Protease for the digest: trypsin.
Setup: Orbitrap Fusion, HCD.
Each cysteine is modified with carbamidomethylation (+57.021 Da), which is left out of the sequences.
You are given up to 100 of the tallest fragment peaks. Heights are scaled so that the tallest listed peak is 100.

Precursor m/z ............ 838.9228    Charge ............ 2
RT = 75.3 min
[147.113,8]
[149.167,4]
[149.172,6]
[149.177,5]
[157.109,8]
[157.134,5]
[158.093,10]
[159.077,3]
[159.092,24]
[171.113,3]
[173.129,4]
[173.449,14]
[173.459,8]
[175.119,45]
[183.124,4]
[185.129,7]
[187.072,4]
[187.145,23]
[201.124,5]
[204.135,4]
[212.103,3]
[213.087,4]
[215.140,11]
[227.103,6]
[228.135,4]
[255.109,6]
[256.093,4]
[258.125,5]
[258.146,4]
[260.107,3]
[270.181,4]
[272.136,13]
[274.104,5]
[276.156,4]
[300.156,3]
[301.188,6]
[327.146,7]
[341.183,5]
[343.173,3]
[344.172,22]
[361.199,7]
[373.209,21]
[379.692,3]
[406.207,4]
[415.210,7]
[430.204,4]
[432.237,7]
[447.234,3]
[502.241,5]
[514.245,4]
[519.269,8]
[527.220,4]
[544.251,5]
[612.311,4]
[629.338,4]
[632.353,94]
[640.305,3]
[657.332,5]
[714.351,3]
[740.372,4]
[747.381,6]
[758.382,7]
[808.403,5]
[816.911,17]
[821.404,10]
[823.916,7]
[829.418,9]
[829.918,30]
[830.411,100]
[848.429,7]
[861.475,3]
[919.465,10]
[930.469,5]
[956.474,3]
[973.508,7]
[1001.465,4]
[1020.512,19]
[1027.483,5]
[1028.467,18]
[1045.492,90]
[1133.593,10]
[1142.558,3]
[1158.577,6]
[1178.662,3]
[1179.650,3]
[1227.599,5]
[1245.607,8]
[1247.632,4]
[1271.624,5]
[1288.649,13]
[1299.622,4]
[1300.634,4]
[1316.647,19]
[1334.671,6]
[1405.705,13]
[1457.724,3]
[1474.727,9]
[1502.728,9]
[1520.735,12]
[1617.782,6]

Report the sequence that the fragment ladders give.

A precursor at m/z 838.9228 with charge 2+ means a neutral mass of 1675.831 Da.

The y-ion series, read from the C-terminus, with a start of 19.018 (water plus a proton):
y1 175.119: +156.101 = R
y2 361.199: +186.080 = W
y3 432.237: +71.038 = A
y4 519.269: +87.032 = S
y5 632.353: +113.084 = L/I
y6 747.381: +115.028 = D
y7 848.429: +101.048 = T
y8 919.465: +71.036 = A
y9 1020.512: +101.047 = T
y10 1133.593: +113.081 = L/I
y11 1247.632: +114.039 = N
y12 1334.671: +87.039 = S
y13 1405.705: +71.034 = A
y14 1520.735: +115.030 = D
From the final y ion to the whole peptide (MH+): 156.10 = R

b series, read from the N-terminus, beginning at a proton (1.007):
b2 272.136: +271.129 = a gap that fits D + R (order open)
b3 343.173: +71.037 = A
b4 430.204: +87.031 = S
b5 544.251: +114.047 = N
b6 657.332: +113.081 = L/I
b7 758.382: +101.050 = T
b8 829.418: +71.036 = A
b9 930.469: +101.051 = T
b10 1045.492: +115.023 = D
b11 1158.577: +113.085 = L/I
b12 1245.607: +87.030 = S
b13 1316.647: +71.040 = A
b14 1502.728: +186.081 = W
From the last b ion up to MH+ less water: 156.10 = R

The matched peptide is RDASNLTATDISAWR, calculated mass 1675.828 Da. The ladders do not distinguish L from I.

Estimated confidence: secure
Ions assigned: 157.109 = y1-H2O, 158.093 = y1-NH3, 159.077 = internal AS, 159.092 = immonium W, 173.129 = internal IS-CO, 175.119 = y1, 187.072 = internal DA, 187.145 = internal LT-CO, 201.124 = internal IS, 215.140 = internal LT, 228.135 = internal NL, 255.109 = b2-NH3, 256.093 = internal DAS-H2O, 258.125 = internal AW, 272.136 = b2, 274.104 = internal DAS, 343.173 = b3, 344.172 = y2-NH3, 361.199 = y2, 379.692 = b7^2, 406.207 = b8-H2O^2, 415.210 = b8^2, 430.204 = b4, 432.237 = y3, 502.241 = y4-NH3, 514.245 = b10-H2O^2, 519.269 = y4, 527.220 = b5-NH3, 544.251 = b5, 629.338 = a6, 632.353 = y5, 640.305 = b6-NH3, 657.332 = b6, 740.372 = b7-H2O, 747.381 = y6, 758.382 = b7, 829.418 = b8, 829.918 = prec-H2O^2, 830.411 = prec-NH3^2, 848.429 = y7, 919.465 = y8, 930.469 = b9, 1020.512 = y9, 1027.483 = b10-H2O, 1028.467 = b10-NH3, 1045.492 = b10, 1133.593 = y10, 1158.577 = b11, 1227.599 = b12-H2O, 1245.607 = b12, 1247.632 = y11, 1288.649 = a13, 1299.622 = b13-NH3, 1300.634 = b13-NH3 iso1, 1316.647 = b13, 1334.671 = y12, 1405.705 = y13, 1474.727 = a14, 1502.728 = b14, 1520.735 = y14